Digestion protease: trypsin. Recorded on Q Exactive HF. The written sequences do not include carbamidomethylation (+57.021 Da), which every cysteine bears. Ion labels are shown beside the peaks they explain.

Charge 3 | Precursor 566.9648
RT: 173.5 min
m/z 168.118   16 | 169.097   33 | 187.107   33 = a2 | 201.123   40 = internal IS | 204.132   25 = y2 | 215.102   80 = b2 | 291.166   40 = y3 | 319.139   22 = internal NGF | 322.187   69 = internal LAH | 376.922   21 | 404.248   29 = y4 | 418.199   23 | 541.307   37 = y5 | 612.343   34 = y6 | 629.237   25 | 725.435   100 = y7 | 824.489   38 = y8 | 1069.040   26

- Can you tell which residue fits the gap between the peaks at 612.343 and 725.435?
  Gap of 113.092 observed, consistent with residue mass 113.084 for leucine or isoleucine (L/I).

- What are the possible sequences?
  VDLDNGFNVLAHISGK
Posterior probability: 0.99